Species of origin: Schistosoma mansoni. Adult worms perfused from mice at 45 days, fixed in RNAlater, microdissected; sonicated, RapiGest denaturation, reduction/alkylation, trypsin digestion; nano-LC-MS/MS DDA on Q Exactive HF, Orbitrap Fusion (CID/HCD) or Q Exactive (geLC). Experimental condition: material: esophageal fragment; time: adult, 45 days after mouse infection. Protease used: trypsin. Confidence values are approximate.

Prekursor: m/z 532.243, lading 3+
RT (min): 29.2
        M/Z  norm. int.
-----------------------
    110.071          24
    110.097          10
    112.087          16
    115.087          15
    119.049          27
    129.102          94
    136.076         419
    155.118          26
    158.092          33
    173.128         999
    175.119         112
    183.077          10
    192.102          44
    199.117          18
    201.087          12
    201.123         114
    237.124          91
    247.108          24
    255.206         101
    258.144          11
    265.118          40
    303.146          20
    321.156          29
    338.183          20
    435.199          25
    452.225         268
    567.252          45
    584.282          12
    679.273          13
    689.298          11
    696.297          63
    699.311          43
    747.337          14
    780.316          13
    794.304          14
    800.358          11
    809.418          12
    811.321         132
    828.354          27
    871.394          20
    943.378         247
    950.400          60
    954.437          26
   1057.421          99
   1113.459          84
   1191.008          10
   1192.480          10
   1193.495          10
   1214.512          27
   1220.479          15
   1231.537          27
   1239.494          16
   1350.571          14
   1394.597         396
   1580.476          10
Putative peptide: TVYTYRDEDNYR, probability 0.99
PTMs: none
Molecular formula: C69H99N19O25
Share of listed intensity explained: 75%
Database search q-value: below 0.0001
From protein: DIF_5 (B8Y6H3)
Protein's organism: Schistosoma mansoni
Assigned peaks:
112.087,R-NH3 immonium
136.076,Y immonium
158.092,y1-NH3
173.128,a2
175.119,y1
201.123,b2
237.124,int. YT-CO
247.108,int. YT-H2O
265.118,int. YT
321.156,y2-NH3
338.183,y2
435.199,y3-NH3
452.225,y3
567.252,y4
584.282,int. YTYR
679.273,y5-NH3
696.297,y5
747.337,y11++
811.321,y6
950.400,y7-NH3
1113.459,y8-NH3
1214.512,y9-NH3
1231.537,y9
1394.597,y10